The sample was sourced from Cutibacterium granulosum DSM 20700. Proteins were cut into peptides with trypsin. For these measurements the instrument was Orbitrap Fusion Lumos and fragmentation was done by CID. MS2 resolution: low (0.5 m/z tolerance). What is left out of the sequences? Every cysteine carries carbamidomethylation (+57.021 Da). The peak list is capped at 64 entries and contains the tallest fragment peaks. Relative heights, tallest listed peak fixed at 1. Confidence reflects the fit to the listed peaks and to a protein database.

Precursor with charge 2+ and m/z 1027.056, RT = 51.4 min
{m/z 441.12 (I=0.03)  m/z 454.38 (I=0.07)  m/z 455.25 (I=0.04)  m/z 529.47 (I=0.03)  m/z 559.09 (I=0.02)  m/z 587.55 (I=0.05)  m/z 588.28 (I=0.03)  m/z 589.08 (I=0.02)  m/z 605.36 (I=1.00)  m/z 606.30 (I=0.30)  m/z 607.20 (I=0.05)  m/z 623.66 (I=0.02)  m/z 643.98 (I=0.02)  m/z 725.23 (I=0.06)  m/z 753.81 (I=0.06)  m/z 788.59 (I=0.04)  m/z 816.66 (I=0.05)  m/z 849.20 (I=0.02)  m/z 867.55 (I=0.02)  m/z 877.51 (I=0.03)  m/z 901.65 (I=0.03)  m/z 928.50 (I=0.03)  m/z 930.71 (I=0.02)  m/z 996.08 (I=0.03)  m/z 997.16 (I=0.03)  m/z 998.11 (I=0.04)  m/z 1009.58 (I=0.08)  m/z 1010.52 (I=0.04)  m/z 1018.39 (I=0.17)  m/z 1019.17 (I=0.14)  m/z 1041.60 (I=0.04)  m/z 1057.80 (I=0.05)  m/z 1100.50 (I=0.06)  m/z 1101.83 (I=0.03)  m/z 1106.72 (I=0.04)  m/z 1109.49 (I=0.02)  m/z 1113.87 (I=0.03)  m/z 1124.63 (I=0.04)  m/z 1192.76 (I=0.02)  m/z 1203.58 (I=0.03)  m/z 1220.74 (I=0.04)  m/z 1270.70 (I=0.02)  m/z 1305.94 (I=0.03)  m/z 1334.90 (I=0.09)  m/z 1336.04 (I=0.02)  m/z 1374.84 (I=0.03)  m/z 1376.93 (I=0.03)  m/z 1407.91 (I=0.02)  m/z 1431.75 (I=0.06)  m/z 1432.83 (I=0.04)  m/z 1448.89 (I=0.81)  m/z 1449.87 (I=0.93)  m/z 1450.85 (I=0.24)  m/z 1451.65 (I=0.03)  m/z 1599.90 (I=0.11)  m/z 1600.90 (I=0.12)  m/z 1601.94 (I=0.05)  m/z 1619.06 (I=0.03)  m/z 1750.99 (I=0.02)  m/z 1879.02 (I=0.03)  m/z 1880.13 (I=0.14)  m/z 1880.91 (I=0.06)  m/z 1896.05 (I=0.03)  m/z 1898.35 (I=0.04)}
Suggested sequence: LAIRPQHLQYLDGLMER (99%)
Modified residues: none; Chemical formula: C91H149N27O25S; Explained intensity: 51%; Bonds covered: 9 of 16; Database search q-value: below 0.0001; Taxon: Cutibacterium granulosum; Order taken from the database: L1-R4, P5-Q6, L11-D12, G13-L14, M15-E16
Annotated peaks:
{m/z 441.12 (I=0.03) [unknown]  m/z 454.38 (I=0.07) [b4]  m/z 455.25 (I=0.04) [unknown]  m/z 529.47 (I=0.03) [unknown]  m/z 559.09 (I=0.02) [unknown]  m/z 587.55 (I=0.05) [unknown]  m/z 588.28 (I=0.03) [y5-NH3]  m/z 589.08 (I=0.02) [unknown]  m/z 605.36 (I=1.00) [y5]  m/z 606.30 (I=0.30) [y5 iso1]  m/z 607.20 (I=0.05) [unknown]  m/z 623.66 (I=0.02) [unknown]  m/z 643.98 (I=0.02) [unknown]  m/z 725.23 (I=0.06) [unknown]  m/z 753.81 (I=0.06) [unknown]  m/z 788.59 (I=0.04) [a7]  m/z 816.66 (I=0.05) [b7]  m/z 849.20 (I=0.02) [unknown]  m/z 867.55 (I=0.02) [unknown]  m/z 877.51 (I=0.03) [unknown]  m/z 901.65 (I=0.03) [a8]  m/z 928.50 (I=0.03) [unknown]  m/z 930.71 (I=0.02) [unknown]  m/z 996.08 (I=0.03) [unknown]  m/z 997.16 (I=0.03) [unknown]  m/z 998.11 (I=0.04) [unknown]  m/z 1009.58 (I=0.08) [unknown]  m/z 1010.52 (I=0.04) [unknown]  m/z 1018.39 (I=0.17) [parent-H2O^2]  m/z 1019.17 (I=0.14) [unknown]  m/z 1041.60 (I=0.04) [unknown]  m/z 1057.80 (I=0.05) [b9]  m/z 1100.50 (I=0.06) [unknown]  m/z 1101.83 (I=0.03) [unknown]  m/z 1106.72 (I=0.04) [y9-H2O]  m/z 1109.49 (I=0.02) [unknown]  m/z 1113.87 (I=0.03) [unknown]  m/z 1124.63 (I=0.04) [y9]  m/z 1192.76 (I=0.02) [a10]  m/z 1203.58 (I=0.03) [unknown]  m/z 1220.74 (I=0.04) [b10]  m/z 1270.70 (I=0.02) [unknown]  m/z 1305.94 (I=0.03) [a11]  m/z 1334.90 (I=0.09) [unknown]  m/z 1336.04 (I=0.02) [unknown]  m/z 1374.84 (I=0.03) [y11]  m/z 1376.93 (I=0.03) [unknown]  m/z 1407.91 (I=0.02) [unknown]  m/z 1431.75 (I=0.06) [unknown]  m/z 1432.83 (I=0.04) [unknown]  m/z 1448.89 (I=0.81) [b12]  m/z 1449.87 (I=0.93) [unknown]  m/z 1450.85 (I=0.24) [unknown]  m/z 1451.65 (I=0.03) [unknown]  m/z 1599.90 (I=0.11) [y13]  m/z 1600.90 (I=0.12) [b14-H2O]  m/z 1601.94 (I=0.05) [unknown]  m/z 1619.06 (I=0.03) [b14]  m/z 1750.99 (I=0.02) [unknown]  m/z 1879.02 (I=0.03) [b16]  m/z 1880.13 (I=0.14) [unknown]  m/z 1880.91 (I=0.06) [unknown]  m/z 1896.05 (I=0.03) [unknown]  m/z 1898.35 (I=0.04) [unknown]}